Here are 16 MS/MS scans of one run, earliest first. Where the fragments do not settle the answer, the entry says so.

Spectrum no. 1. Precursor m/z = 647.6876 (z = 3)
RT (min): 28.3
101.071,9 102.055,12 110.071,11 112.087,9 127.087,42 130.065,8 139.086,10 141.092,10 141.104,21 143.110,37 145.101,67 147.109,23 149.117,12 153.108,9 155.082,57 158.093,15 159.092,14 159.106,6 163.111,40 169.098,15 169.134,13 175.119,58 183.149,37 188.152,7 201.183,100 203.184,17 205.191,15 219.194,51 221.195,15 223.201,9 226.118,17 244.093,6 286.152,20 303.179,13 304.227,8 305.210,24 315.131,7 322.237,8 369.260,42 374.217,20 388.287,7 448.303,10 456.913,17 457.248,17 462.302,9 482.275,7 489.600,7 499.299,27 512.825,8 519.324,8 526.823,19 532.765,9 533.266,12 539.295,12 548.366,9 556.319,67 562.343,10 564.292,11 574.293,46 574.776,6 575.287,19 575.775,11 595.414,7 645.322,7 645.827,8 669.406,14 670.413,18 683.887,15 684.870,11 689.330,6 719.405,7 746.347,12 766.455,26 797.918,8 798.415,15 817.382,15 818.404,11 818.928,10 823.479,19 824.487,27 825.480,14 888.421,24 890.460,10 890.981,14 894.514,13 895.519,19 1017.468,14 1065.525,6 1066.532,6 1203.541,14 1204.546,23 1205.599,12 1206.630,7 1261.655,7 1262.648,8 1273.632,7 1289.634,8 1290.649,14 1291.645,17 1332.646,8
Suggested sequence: (+304.21)-K(+304.21)WEAAGDAEAQR at M+1
Chance of being right: 99%
Modified residues: an iTRAQ 8-plex tag on the N-terminus and an iTRAQ 8-plex tag on K1
Theoretical neutral mass: 1939.0373 Da
Bond coverage: 11 of 11
Ions assigned: 175.12 (y1) | 303.18 (y2) | 374.22 (y3) | 574.29 (y5) | 689.33 (y6) | 746.35 (y7) | 817.38 (y8) | 888.42 (y9) | 1017.47 (y10) | 1203.54 (y11) | 369.26 (b1²⁺) | 462.30 (b2²⁺) | 526.82 (b3²⁺) | 562.34 (b4²⁺) | 683.89 (b7²⁺) | 719.41 (b8²⁺) | 158.09 (y1-NH3) | 286.15 (y2-NH3) | 244.09 (int AGD) | 315.13 (int AAGD) | 101.07 (Q immonium) | 102.06 (E immonium) | 112.09 (R-NH3 immonium) | 159.09 (W immonium) | 1204.55 (y11 M+1)

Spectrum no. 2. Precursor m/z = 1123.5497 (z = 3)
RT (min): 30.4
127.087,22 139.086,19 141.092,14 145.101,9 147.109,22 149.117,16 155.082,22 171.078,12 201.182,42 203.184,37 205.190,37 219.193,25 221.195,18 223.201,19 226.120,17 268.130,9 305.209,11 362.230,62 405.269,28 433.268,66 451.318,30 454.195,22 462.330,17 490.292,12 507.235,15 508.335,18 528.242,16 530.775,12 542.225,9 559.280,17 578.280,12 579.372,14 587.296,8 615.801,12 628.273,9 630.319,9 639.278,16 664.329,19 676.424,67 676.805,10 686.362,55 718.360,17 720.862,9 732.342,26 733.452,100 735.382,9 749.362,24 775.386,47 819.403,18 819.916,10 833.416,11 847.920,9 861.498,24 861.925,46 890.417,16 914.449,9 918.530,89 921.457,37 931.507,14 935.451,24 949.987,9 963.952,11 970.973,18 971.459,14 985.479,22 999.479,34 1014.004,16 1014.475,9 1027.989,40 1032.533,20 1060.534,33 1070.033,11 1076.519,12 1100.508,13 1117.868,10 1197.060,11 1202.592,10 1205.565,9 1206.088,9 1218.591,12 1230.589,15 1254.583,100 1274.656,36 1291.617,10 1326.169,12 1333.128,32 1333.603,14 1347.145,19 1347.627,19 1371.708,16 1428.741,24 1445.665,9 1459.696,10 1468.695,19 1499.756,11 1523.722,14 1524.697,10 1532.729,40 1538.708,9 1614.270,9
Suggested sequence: (+304.21)-GGP(+15.99)GERGEP(+15.99)GPP(+15.99)GPAGFPGAP(+15.99)GQNGEPGAK(+304.21)
Chance of being right: 35%
Ions assigned: 451.32 (y1) | 579.37 (y3) | 676.42 (y4) | 1274.66 (y10) | 1499.76 (y13) | 1070.03 (y20²⁺) | 1326.17 (y25²⁺) | 362.23 (b1) | 718.36 (b5) | 931.51 (b7) | 1060.53 (b8) | 530.78 (b8²⁺) | 587.30 (b9²⁺) | 1230.59 (b10) | 615.80 (b10²⁺) | 664.33 (b11²⁺) | 720.86 (b12²⁺) | 749.36 (b13²⁺) | 833.42 (b15²⁺) | 861.93 (b16²⁺) | 935.45 (b17²⁺) | 1197.06 (b23²⁺) | 1347.15 (b26²⁺) | 1459.70 (b29²⁺) | 914.45 (b7-NH3) | 578.28 (b9-H2O²⁺) | 1032.53 (a8) | 1117.87 (prec-NH3³⁺) | 268.13 (int P(+15.99)GP) | 305.21 (tag ion)

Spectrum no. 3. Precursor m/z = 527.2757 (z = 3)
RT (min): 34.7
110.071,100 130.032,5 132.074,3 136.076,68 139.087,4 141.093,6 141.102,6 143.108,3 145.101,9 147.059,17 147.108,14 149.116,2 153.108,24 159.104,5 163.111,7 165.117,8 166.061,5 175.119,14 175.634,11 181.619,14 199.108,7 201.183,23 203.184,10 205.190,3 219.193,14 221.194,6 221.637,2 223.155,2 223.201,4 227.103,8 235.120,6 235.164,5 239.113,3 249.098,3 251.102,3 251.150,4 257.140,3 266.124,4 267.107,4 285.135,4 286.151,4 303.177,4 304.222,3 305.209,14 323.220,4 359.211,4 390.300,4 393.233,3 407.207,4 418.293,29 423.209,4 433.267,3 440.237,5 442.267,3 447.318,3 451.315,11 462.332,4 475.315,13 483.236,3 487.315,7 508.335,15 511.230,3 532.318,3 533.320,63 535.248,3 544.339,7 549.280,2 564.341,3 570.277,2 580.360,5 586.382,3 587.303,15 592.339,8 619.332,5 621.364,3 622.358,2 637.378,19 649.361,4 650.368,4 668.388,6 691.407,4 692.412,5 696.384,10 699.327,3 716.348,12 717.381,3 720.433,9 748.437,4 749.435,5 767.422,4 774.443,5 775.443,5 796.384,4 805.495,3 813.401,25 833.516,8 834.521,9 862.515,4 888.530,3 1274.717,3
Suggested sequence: (+304.21)-IDYAPEFHQR
Chance of being right: 99%
Modified residues: an iTRAQ 8-plex tag on the N-terminus
Theoretical neutral mass: 1578.8097 Da
Bond coverage: 9 of 9
Ions assigned: 175.12 (y1) | 303.18 (y2) | 440.24 (y3) | 587.30 (y4) | 716.35 (y5) | 813.40 (y6) | 407.21 (y6²⁺) | 418.29 (b1) | 533.32 (b2) | 696.38 (b3) | 767.42 (b4) | 286.15 (y2-NH3) | 423.21 (y3-NH3) | 570.28 (y4-NH3) | 699.33 (y5-NH3) | 796.38 (y6-NH3) | 390.30 (a1) | 668.39 (a3) | 199.11 (int PE-CO) | 227.10 (int PE) | 257.14 (int FH-CO) | 266.12 (int HQ) | 285.14 (int FH) | 511.23 (int PEFH) | 110.07 (H immonium) | 136.08 (Y immonium) | 305.21 (tag ion)

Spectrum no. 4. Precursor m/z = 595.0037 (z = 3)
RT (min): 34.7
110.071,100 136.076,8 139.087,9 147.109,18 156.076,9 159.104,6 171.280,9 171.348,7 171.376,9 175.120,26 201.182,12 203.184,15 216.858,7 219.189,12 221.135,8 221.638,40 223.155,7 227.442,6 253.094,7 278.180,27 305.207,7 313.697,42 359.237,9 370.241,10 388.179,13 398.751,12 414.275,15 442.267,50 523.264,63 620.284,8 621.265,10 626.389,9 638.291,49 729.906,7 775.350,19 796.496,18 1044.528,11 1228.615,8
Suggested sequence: (+304.21)-HLAIGLVHN(+0.98)GQYR
Chance of being right: 99%
Modified residues: an iTRAQ 8-plex tag on the N-terminus and deamidation on N9
Theoretical neutral mass: 1781.9844 Da
Bond coverage: 9 of 12
Ions assigned: 175.12 (y1) | 523.26 (y4) | 638.29 (y5) | 775.35 (y6) | 388.18 (y6²⁺) | 1044.53 (y9) | 442.27 (b1) | 221.64 (b1²⁺) | 278.18 (b2²⁺) | 626.39 (b3) | 313.70 (b3²⁺) | 370.24 (b4²⁺) | 796.50 (b5) | 398.75 (b5²⁺) | 621.27 (y5-NH3) | 414.28 (a1) | 253.09 (int HN(+0.98)) | 110.07 (H immonium) | 136.08 (Y immonium)

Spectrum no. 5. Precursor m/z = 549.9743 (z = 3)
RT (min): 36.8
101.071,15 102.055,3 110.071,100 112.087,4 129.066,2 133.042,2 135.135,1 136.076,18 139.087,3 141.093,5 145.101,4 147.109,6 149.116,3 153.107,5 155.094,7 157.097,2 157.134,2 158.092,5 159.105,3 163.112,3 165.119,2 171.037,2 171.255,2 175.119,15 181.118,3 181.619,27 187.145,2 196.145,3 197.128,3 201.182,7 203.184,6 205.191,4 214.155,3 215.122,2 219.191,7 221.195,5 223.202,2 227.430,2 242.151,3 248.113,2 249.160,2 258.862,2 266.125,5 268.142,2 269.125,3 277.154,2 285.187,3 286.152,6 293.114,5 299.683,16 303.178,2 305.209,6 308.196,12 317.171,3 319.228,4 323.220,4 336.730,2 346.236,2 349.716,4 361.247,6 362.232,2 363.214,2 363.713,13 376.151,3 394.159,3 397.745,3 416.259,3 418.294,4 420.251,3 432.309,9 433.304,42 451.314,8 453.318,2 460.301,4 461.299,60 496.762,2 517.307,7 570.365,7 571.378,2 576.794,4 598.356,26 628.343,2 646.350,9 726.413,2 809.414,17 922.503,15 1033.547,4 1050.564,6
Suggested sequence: unknown

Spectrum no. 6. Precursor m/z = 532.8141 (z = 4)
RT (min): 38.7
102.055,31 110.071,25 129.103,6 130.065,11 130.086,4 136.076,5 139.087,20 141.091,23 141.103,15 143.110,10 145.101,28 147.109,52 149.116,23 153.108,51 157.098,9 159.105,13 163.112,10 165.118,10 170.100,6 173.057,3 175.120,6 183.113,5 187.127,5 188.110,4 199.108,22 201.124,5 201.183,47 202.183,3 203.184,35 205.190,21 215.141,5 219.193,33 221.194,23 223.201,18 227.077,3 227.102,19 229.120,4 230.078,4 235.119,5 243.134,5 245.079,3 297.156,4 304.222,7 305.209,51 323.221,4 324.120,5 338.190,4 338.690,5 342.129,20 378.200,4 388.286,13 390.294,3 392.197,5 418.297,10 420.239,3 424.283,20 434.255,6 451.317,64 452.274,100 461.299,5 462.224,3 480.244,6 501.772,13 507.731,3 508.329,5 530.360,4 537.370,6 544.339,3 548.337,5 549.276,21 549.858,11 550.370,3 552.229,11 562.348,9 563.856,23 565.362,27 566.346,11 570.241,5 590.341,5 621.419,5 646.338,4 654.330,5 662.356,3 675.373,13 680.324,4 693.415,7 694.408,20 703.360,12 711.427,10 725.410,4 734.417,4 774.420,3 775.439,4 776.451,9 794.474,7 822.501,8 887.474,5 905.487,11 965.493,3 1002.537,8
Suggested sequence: (+304.21)-FIEK(+304.21)PED(-18.01)LDK(+304.21)
Chance of being right: 65%
Other possibilities: (+304.21)-FIEK(+304.21)PEDLD(-18.01)K(+304.21) 15%; (+304.21)-FIEK(+304.21)PE(-18.01)DLDK(+304.21) 10%
Positional isomers that this scan does not fully resolve.
Ions assigned (first sequence): 451.32 (y1) | 566.35 (y2) | 776.45 (y4) | 905.49 (y5) | 1002.54 (y6) | 501.77 (y6²⁺) | 452.27 (b1) | 565.36 (b2) | 694.41 (b3) | 563.86 (b4²⁺) | 725.41 (b7²⁺) | 548.34 (y2-H2O) | 887.47 (y5-H2O) | 424.28 (a1) | 537.37 (a2) | 324.12 (int PED(-18.01)) | 552.23 (int PED(-18.01)LD) | 102.06 (E immonium) | 305.21 (tag ion)

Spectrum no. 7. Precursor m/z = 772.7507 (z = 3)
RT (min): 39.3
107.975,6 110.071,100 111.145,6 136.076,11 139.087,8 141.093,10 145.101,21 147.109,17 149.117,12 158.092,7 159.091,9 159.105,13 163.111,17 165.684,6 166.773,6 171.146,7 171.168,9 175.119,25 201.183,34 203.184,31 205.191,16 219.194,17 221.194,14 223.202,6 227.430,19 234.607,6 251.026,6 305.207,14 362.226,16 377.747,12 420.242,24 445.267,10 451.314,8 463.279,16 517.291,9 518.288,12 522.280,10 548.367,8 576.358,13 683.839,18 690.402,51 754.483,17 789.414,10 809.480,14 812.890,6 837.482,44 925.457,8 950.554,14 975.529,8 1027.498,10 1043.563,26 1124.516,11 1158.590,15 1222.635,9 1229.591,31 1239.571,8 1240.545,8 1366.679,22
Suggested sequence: no confident match

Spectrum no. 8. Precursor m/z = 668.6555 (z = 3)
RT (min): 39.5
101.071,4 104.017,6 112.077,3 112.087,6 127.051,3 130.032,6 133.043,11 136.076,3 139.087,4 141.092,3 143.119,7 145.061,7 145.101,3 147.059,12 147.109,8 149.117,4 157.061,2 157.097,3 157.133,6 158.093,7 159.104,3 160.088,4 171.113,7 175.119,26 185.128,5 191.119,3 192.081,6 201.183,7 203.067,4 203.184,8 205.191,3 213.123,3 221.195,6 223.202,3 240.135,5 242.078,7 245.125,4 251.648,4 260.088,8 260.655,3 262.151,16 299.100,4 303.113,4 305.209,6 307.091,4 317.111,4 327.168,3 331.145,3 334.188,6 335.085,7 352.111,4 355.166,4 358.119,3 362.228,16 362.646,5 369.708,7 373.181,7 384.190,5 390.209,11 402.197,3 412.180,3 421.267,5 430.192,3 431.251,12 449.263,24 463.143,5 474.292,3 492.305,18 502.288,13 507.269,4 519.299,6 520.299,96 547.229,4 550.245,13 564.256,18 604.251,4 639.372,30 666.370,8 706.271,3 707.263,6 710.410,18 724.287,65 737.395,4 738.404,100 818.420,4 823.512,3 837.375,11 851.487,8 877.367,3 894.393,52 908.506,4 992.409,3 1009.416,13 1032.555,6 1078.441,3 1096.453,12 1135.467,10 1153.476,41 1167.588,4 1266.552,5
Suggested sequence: (+304.21)-GSAFAIGSDGLC(+57.02)C(+71.04)QSR
Chance of being right: 90%
Modified residues: an iTRAQ 8-plex tag on the N-terminus, carbamidomethylation on C12 and propionamide on C13
Theoretical neutral mass: 2002.9507 Da
Bond coverage: 14 of 15
Ions assigned: 175.12 (y1) | 262.15 (y2) | 390.21 (y3) | 564.26 (y4) | 724.29 (y5) | 362.65 (y5²⁺) | 837.38 (y6) | 894.39 (y7) | 1009.42 (y8) | 1096.45 (y9) | 1153.48 (y10) | 1266.55 (y11) | 362.23 (b1) | 449.26 (b2) | 520.30 (b3) | 738.40 (b5) | 851.49 (b6) | 908.51 (b7) | 1167.59 (b10) | 158.09 (y1-NH3) | 245.13 (y2-NH3) | 373.18 (y3-NH3) | 547.23 (y4-NH3) | 706.27 (y5-H2O) | 707.26 (y5-NH3) | 877.37 (y7-NH3) | 992.41 (y8-NH3) | 1078.44 (y9-H2O) | 1135.47 (y10-H2O) | 431.25 (b2-H2O) | 502.29 (b3-H2O) | 421.27 (a2) | 492.31 (a3) | 710.41 (a5) | 127.05 (int GS-H2O) | 143.12 (int IG-CO) | 145.06 (int GS) | 157.13 (int AI-CO) | 171.11 (int IG) | 185.13 (int AI) | 203.07 (int SD) | 242.08 (int GSD-H2O) | 260.09 (int GSD) | 303.11 (int C(+71.04)Q) | 307.09 (int C(+57.02)C(+71.04)-CO) | 317.11 (int GSDG) | 331.15 (int GLC(+57.02)) | 335.09 (int C(+57.02)C(+71.04)) | 463.14 (int C(+57.02)C(+71.04)Q) | 101.07 (Q immonium) | 112.09 (R-NH3 immonium) | 133.04 (C(cam) immonium)

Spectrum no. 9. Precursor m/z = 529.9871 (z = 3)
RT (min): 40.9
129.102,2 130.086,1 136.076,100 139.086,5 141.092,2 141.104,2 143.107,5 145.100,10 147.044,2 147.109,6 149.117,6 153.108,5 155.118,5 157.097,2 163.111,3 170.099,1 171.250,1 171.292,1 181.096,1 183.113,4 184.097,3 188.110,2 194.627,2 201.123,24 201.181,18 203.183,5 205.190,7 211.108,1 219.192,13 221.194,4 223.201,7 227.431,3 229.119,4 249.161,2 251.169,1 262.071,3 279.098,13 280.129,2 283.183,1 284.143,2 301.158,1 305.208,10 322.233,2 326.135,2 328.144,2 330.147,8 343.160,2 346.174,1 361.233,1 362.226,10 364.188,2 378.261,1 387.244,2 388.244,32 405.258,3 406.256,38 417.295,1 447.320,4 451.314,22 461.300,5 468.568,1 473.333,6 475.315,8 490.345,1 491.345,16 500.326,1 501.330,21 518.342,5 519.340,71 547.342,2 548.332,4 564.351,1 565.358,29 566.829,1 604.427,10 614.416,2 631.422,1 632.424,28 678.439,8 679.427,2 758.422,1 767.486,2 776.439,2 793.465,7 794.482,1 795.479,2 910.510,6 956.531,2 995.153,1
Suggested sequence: (+304.21)-TLIYN(+0.98)LNK(+304.21)
Chance of being right: 99%
Modified residues: an iTRAQ 8-plex tag on the N-terminus, deamidation on N5 and an iTRAQ 8-plex tag on K8
Theoretical neutral mass: 1586.9493 Da
Bond coverage: 7 of 7
Ions assigned: 451.31 (y1) | 565.36 (y2) | 283.18 (y2²⁺) | 678.44 (y3) | 793.47 (y4) | 956.53 (y5) | 406.26 (b1) | 519.34 (b2) | 632.42 (b3) | 795.48 (b4) | 910.51 (b5) | 547.34 (y2-H2O) | 548.33 (y2-NH3) | 776.44 (y4-NH3) | 501.33 (b2-H2O) | 614.42 (b3-H2O) | 378.26 (a1) | 491.35 (a2) | 604.43 (a3) | 767.49 (a4) | 343.16 (int N(+0.98)LN) | 136.08 (Y immonium) | 305.21 (tag ion)

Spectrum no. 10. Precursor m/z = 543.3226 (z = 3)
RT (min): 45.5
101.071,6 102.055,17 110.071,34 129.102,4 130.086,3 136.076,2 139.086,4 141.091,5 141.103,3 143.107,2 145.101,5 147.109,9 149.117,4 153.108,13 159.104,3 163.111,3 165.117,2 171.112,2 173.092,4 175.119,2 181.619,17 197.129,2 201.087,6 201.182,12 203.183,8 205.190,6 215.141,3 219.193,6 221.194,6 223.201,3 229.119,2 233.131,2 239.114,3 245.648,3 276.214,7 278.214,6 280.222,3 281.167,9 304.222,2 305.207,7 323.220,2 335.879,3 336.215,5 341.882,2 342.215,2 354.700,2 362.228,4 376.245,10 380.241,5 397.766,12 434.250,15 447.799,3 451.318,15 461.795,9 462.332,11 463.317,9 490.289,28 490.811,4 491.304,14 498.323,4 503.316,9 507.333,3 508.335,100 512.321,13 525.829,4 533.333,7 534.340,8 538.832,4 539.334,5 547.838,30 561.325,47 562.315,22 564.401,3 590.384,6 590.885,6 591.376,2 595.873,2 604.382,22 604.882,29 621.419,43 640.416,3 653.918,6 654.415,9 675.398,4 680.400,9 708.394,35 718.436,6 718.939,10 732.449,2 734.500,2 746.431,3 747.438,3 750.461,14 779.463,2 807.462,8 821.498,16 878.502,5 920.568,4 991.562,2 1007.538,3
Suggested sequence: none found

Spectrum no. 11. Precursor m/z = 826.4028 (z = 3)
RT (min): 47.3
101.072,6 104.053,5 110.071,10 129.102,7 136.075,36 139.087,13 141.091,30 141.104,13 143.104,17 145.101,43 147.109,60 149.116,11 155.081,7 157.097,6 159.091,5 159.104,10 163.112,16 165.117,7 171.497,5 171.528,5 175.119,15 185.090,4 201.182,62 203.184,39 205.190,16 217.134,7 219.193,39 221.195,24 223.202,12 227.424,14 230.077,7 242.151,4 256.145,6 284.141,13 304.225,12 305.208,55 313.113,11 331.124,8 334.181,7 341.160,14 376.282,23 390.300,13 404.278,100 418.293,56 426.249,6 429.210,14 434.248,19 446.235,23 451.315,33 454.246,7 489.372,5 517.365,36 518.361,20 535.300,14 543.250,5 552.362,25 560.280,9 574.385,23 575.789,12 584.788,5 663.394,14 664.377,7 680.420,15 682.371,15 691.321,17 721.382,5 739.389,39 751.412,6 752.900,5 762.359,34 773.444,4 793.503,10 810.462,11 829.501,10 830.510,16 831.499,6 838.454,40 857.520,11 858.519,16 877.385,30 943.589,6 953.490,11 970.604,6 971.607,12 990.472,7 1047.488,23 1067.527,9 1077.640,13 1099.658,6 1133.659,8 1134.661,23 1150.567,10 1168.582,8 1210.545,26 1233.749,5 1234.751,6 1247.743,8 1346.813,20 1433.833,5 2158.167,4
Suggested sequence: (+304.21)-ETFGVN(+0.98)NTVYGIDAMNPSSR
Chance of being right: 90%
Other possibilities: (+304.21)-ETFGVNN(+0.98)TVYGIDAMNPSSR 10%
Positional isomers that this scan does not fully resolve.
Modified residues: an iTRAQ 8-plex tag on the N-terminus and deamidation on N6
Theoretical neutral mass: 2476.1847 Da
Bond coverage: 17 of 19
Ions assigned (first sequence): 175.12 (y1) | 446.24 (y4) | 560.28 (y5) | 691.32 (y6) | 762.36 (y7) | 877.39 (y8) | 990.47 (y9) | 1047.49 (y10) | 1210.55 (y11) | 434.25 (b1) | 535.30 (b2) | 682.37 (b3) | 739.39 (b4) | 838.45 (b5) | 953.49 (b6) | 1067.53 (b7) | 1168.58 (b8) | 429.21 (y4-NH3) | 543.25 (y5-NH3) | 721.38 (b4-H2O) | 1150.57 (b8-H2O) | 810.46 (a5) | 313.11 (int N(+0.98)NT-H2O) | 331.12 (int N(+0.98)NT) | 104.05 (M immonium) | 136.08 (Y immonium)

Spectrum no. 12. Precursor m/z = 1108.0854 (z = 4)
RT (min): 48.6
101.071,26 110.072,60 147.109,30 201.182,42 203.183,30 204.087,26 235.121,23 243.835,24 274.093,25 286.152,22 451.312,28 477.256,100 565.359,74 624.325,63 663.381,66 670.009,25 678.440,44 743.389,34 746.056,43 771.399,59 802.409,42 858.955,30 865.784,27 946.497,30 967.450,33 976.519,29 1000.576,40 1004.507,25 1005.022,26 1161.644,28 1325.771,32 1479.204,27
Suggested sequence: (+304.21)-GDFFPPERPQQLPHGLGGIGMGLGPGGQPIDANHLNK(+304.21) at M+2
Chance of being right: 85%
Modified residues: an iTRAQ 8-plex tag on the N-terminus and an iTRAQ 8-plex tag on K37
Theoretical neutral mass: 4426.3218 Da
Bond coverage: 12 of 36
Ions assigned: 451.31 (y1) | 565.36 (y2) | 678.44 (y3) | 1000.58 (y6) | 1325.77 (y9) | 663.38 (y9²⁺) | 946.50 (y16²⁺) | 477.26 (b2) | 624.33 (b3) | 771.40 (b4) | 802.41 (b11²⁺) | 858.96 (b12²⁺) | 1004.51 (b15²⁺) | 670.01 (b15³⁺) | 101.07 (Q immonium) | 110.07 (H immonium)

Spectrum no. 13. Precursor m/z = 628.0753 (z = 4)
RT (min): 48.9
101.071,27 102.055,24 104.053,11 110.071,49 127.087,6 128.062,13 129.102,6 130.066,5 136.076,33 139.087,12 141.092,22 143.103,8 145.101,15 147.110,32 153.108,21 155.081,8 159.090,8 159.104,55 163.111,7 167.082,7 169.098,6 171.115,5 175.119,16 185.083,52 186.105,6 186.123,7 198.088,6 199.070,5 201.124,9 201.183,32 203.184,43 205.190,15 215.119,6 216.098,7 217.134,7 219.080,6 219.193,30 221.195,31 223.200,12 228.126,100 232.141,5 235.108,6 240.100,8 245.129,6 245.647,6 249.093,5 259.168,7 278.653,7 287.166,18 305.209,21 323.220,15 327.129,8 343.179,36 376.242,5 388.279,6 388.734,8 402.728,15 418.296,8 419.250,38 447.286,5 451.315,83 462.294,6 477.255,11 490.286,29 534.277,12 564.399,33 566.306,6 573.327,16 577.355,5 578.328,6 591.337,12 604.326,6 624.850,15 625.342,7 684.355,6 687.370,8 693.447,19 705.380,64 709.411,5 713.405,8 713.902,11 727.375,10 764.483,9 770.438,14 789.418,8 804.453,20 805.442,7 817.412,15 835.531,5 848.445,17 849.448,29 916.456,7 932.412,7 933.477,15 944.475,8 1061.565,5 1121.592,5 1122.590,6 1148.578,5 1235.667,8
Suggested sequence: (+304.21)-NATNVEQSFMTM(+15.99)AAEIK(+304.21)
Chance of being right: 55%
Other possibilities: (+304.21)-NATNVEQSFM(+15.99)TMAAEIK(+304.21) 45%
Positional isomers that this scan does not fully resolve.
Ions assigned (first sequence): 451.32 (y1) | 564.40 (y2) | 693.45 (y3) | 764.48 (y4) | 835.53 (y5) | 419.25 (b1) | 490.29 (b2) | 591.34 (b3) | 705.38 (b4) | 804.45 (b5) | 933.48 (b6) | 1061.57 (b7) | 1148.58 (b8) | 573.33 (b3-H2O) | 687.37 (b4-H2O) | 916.46 (b6-NH3) | 462.29 (a2) | 101.07 (Q immonium) | 102.06 (E immonium) | 104.05 (M immonium) | 305.21 (tag ion)

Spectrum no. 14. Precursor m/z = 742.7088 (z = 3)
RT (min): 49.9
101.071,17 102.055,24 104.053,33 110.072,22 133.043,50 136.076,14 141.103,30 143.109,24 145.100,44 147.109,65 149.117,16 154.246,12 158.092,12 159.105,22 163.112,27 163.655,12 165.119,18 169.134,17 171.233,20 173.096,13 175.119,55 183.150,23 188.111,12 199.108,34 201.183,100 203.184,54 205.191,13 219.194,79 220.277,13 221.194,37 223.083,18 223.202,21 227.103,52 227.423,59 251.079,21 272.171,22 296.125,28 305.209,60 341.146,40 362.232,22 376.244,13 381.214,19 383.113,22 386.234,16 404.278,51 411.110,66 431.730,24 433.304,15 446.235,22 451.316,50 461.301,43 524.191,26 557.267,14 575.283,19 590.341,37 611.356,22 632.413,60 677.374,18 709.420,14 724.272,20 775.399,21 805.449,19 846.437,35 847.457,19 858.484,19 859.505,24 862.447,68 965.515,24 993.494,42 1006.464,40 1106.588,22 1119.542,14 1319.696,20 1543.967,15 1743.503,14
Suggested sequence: (+304.21)-GVESQGMLLC(+57.02)ASLEGVDR at M+1
Chance of being right: 99%
Modified residues: an iTRAQ 8-plex tag on the N-terminus and carbamidomethylation on C10
Theoretical neutral mass: 2224.1135 Da
Bond coverage: 14 of 17
Ions assigned: 175.12 (y1) | 446.24 (y4) | 575.28 (y5) | 775.40 (y7) | 846.44 (y8) | 1006.46 (y9) | 1119.54 (y10) | 362.23 (b1) | 461.30 (b2) | 590.34 (b3) | 677.37 (b4) | 805.45 (b5) | 862.45 (b6) | 993.49 (b7) | 1106.59 (b8) | 158.09 (y1-NH3) | 557.27 (y5-H2O) | 433.30 (a2) | 101.07 (Q immonium) | 102.06 (E immonium) | 104.05 (M immonium) | 133.04 (C(cam) immonium) | 305.21 (tag ion)

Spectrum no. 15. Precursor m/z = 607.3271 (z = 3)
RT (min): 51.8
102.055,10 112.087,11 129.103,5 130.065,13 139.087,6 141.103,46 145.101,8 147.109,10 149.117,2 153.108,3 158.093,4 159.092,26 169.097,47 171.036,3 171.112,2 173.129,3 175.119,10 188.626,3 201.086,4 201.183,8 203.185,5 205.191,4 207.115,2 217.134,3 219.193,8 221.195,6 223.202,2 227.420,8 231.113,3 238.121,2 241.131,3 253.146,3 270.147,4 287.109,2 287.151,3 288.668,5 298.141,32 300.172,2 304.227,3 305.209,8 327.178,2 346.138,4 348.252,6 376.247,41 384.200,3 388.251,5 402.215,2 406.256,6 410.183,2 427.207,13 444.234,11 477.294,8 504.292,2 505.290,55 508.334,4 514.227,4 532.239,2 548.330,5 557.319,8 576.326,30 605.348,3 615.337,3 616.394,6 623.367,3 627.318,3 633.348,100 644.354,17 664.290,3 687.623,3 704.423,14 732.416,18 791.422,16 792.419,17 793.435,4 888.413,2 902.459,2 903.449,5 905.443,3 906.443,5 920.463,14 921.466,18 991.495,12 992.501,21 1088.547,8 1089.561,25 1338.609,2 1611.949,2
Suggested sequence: (+304.21)-AEAGVPAEFSIWT(-18.01)R
Chance of being right: 90%
Modified residues: an iTRAQ 8-plex tag on the N-terminus and dehydration on T13
Theoretical neutral mass: 1818.9571 Da
Bond coverage: 12 of 13
Ions assigned: 175.12 (y1) | 444.23 (y3) | 557.32 (y4) | 644.35 (y5) | 791.42 (y6) | 920.46 (y7) | 991.50 (y8) | 1088.55 (y9) | 376.25 (b1) | 505.29 (b2) | 576.33 (b3) | 633.35 (b4) | 732.42 (b5) | 158.09 (y1-NH3) | 241.13 (y2-NH3) | 427.21 (y3-NH3) | 627.32 (y5-NH3) | 902.46 (y7-H2O) | 615.34 (b4-H2O) | 348.25 (a1) | 477.29 (a2) | 548.33 (a3) | 704.42 (a5) | 141.10 (int PA-CO) | 169.10 (int PA) | 201.09 (int EA) | 532.24 (int PAEFS) | 102.06 (E immonium) | 112.09 (R-NH3 immonium) | 159.09 (W immonium) | 305.21 (tag ion)

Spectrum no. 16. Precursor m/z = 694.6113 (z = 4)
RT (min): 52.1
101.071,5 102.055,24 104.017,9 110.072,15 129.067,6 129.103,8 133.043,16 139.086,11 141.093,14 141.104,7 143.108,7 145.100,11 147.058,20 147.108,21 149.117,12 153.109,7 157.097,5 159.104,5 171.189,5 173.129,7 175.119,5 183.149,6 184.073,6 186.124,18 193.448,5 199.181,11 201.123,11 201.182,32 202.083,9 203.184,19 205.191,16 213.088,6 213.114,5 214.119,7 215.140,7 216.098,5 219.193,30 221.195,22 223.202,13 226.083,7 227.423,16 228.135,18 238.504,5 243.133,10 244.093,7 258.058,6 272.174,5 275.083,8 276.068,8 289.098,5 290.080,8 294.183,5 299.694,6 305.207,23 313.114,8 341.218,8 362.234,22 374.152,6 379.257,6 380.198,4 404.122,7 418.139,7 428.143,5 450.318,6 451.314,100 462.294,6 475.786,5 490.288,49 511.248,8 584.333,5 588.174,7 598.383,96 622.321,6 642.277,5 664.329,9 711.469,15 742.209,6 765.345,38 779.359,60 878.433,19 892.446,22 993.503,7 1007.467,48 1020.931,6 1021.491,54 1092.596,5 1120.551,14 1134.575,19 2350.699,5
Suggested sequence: (+304.21)-GQC(+71.04)DLELINVC(+57.02)NENSLFK(+304.21)
Chance of being right: 90%
Modified residues: an iTRAQ 8-plex tag on the N-terminus, propionamide on C3, carbamidomethylation on C11 and an iTRAQ 8-plex tag on K18
Theoretical neutral mass: 2774.4193 Da
Bond coverage: 10 of 17
Ions assigned: 451.31 (y1) | 598.38 (y2) | 299.69 (y2²⁺) | 711.47 (y3) | 362.23 (b1) | 490.29 (b2) | 664.33 (b3) | 779.36 (b4) | 892.45 (b5) | 1021.49 (b6) | 1134.58 (b7) | 462.29 (a2) | 341.22 (int LIN) | 404.12 (int C(+57.02)NE) | 418.14 (int QC(+71.04)D) | 101.07 (Q immonium) | 102.06 (E immonium) | 133.04 (C(cam) immonium)

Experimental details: Species: Capra hircus. Conditions of this sample: strain: Anhui white goat; material: ovary; itraq mix: prepubertal and pubertal ovaries. Digestion was done with trypsin. Mass spectrometer: Q Exactive HF.